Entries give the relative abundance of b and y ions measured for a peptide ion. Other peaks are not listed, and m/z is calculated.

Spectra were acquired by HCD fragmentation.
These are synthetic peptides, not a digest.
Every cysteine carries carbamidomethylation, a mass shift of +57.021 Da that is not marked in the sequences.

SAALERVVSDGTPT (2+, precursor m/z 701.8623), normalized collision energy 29
• [159.0764,2] (b2)
• [217.1183,100] (y2)
• [230.1135,3] (b3)
• [318.1660,1] (y3)
• [628.3413,2] (b6)
• [727.4097,2] (b7)
• [826.4781,7] (b8)
• [913.5101,2] (b9)
• [1028.5371,6] (b10)
• [1085.5586,3] (b11)
• [1186.6062,35] (b12)

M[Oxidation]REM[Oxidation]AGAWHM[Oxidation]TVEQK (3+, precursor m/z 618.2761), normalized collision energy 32
• [147.1128,63] (y1)
• [275.1714,57] (y2)
• [290.6145,3] (b4++)
• [326.1331,3] (b5++)
• [354.6438,10] (b6++)
• [390.1624,7] (b7++)
• [404.2140,17] (y3)
• [433.1864,7] (b3)
• [444.7158,60] (y7++)
• [503.2824,20] (y4)
• [551.7315,67] (b9++)
• [604.3301,47] (y5)
• [625.2492,43] (b10++)
• [675.7730,53] (b11++)
• [708.2803,17] (b6)
• [725.3073,33] (b12++)
• [751.3655,47] (y6)
• [779.3174,60] (b7)
• [789.8286,100] (b13++)
• [853.8578,13] (b14++)
• [888.4244,30] (y7)
• [965.3968,73] (b8)
• [1102.4557,13] (b9)

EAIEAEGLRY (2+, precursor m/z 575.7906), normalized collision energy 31
• [182.0812,11] (y1)
• [201.0870,98] (b2)
• [314.1711,28] (b3)
• [338.1823,18] (y2)
• [443.2137,7] (b4)
• [451.2664,6] (y3)
• [475.7507,6] (y8++)
• [508.2878,61] (y4)
• [514.2507,2] (b5)
• [637.3304,49] (y5)
• [708.3675,100] (y6)
• [837.4101,92] (y7)
• [950.4942,31] (y8)
• [1021.5313,2] (y9)

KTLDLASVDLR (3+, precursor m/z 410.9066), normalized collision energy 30
• [175.1190,12] (y1)
• [230.1499,2] (b2)
• [251.6528,5] (y4++)
• [288.2030,100] (y2)
• [295.1689,4] (y5++)
• [343.2340,5] (b3)
• [365.2107,2] (b7++)
• [403.2299,83] (y3)
• [458.2609,45] (b4)
• [502.2984,26] (y4)
• [571.3450,68] (b5)
• [589.3304,98] (y5)
• [642.3821,23] (b6)
• [660.3675,12] (y6)
• [729.4141,7] (b7)

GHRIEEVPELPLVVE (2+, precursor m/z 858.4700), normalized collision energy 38
• [148.0604,17] (y1)
• [195.0876,7] (b2)
• [247.1288,17] (y2)
• [346.1973,2] (y3)
• [351.1888,8] (b3)
• [411.2169,23] (b7++)
• [459.7432,25] (b8++)
• [464.2728,2] (b4)
• [524.2645,43] (b9++)
• [556.3341,9] (y5)
• [580.8066,33] (b10++)
• [593.3154,12] (b5)
• [629.3329,23] (b11++)
• [685.8750,4] (b12++)
• [722.3580,59] (b6)
• [821.4265,79] (b7)
• [895.5135,1] (y8)
• [918.4792,7] (b8)
• [1047.5217,100] (b9)
• [1160.6058,66] (b10)
• [1370.7427,7] (b12)
• [1469.8110,2] (b13)

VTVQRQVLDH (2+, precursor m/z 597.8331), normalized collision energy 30
• [156.0768,100] (y1)
• [201.1234,18] (b2)
• [271.1037,67] (y2)
• [384.1878,21] (y3)
• [483.2562,6] (y4)
• [497.7751,23] (y8++)
• [548.2989,21] (y9++)
• [584.3515,6] (b5)
• [712.4100,5] (b6)
• [767.4158,7] (y6)
• [811.4785,24] (b7)
• [895.4744,11] (y7)
• [924.5625,46] (b8)
• [994.5428,13] (y8)
• [1039.5895,94] (b9)
• [1095.5906,7] (y9)

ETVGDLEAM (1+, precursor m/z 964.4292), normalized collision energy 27
• [150.0583,13] (y1)
• [221.0954,26] (y2)
• [231.0975,26] (b2)
• [330.1660,15] (b3)
• [350.1380,15] (y3)
• [387.1874,38] (b4)
• [463.2221,21] (y4)
• [502.2144,95] (b5)
• [578.2490,5] (y5)
• [615.2985,100] (b6)
• [635.2705,18] (y6)
• [734.3389,33] (y7)
• [744.3410,100] (b7)
• [815.3781,69] (b8)
• [835.3866,5] (y8)

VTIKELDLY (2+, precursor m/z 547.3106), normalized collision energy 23
• [182.0812,87] (y1)
• [201.1234,20] (b2)
• [295.1652,15] (y2)
• [400.2316,6] (b7++)
• [410.1922,3] (y3)
• [447.2526,2] (y7++)
• [456.7737,8] (b8++)
• [497.7764,2] (y8++)
• [571.3450,2] (b5)
• [684.4291,11] (b6)
• [780.4138,10] (y6)
• [799.4560,60] (b7)
• [893.4979,34] (y7)
• [912.5400,100] (b8)
• [994.5455,12] (y8)

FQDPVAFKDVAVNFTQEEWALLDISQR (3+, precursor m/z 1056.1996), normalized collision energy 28
• [175.1190,16] (y1)
• [276.1343,27] (b2)
• [303.1775,15] (y2)
• [390.2096,71] (y3)
• [391.1612,36] (b3)
• [503.2936,48] (y4)
• [551.3062,2] (y9++)
• [587.2824,10] (b5)
• [609.8113,1] (b11++)
• [618.3206,100] (y5)
• [658.3195,17] (b6)
• [716.3670,5] (b13++)
• [731.4046,91] (y6)
• [744.3781,1] (y12++)
• [789.9012,6] (b14++)
• [805.3879,18] (b7)
• [840.4250,3] (b15++)
• [844.4887,79] (y7)
• [904.4543,3] (b16++)
• [915.5258,81] (y8)
• [933.4828,2] (b8)
• [968.9756,7] (b17++)
• [1033.4969,5] (b18++)
• [1048.5098,6] (b9)
• [1101.6051,56] (y9)
• [1126.5366,4] (b19++)
• [1147.5782,12] (b10)
• [1162.0552,5] (b20++)
• [1181.6055,1] (y20++)
• [1218.6154,12] (b11)
• [1230.6477,29] (y10)
• [1255.1398,2] (y21++)
• [1317.6837,16] (b12)
• [1359.6903,24] (y11)
• [1388.7189,3] (y24++)
• [1389.1947,10] (b24++)
• [1431.7267,6] (b13)
• [1432.7107,7] (b25++)
• [1446.2323,1] (y25++)
• [1487.7489,11] (y12)
• [1578.7952,5] (b14)
• [1588.7965,9] (y13)
• [1679.8428,3] (b15)
• [1735.8650,2] (y14)
• [1849.9080,3] (y15)

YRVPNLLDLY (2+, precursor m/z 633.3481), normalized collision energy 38
• [182.0812,24] (y1)
• [295.1652,10] (y2)
• [315.6715,4] (b5++)
• [320.1717,11] (b2)
• [372.2136,5] (b6++)
• [419.2401,10] (b3)
• [428.7556,1] (b7++)
• [630.3358,37] (b5)
• [743.4199,37] (b6)
• [856.5040,9] (b7)
• [971.5309,100] (b8)
• [1084.6150,3] (b9)

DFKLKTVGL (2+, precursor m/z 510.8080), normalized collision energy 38
• [132.1019,71] (y1)
• [189.1234,100] (y2)
• [263.1026,15] (b2)
• [288.1918,9] (y3)
• [367.2158,6] (b6++)
• [379.7604,21] (y7++)
• [389.2395,17] (y4)
• [391.1976,15] (b3)
• [453.2946,11] (y8++)
• [504.2816,51] (b4)
• [517.3344,68] (y5)
• [630.4185,82] (y6)
• [632.3766,8] (b5)
• [733.4243,14] (b6)
• [758.5134,49] (y7)
• [832.4927,4] (b7)
• [889.5142,4] (b8)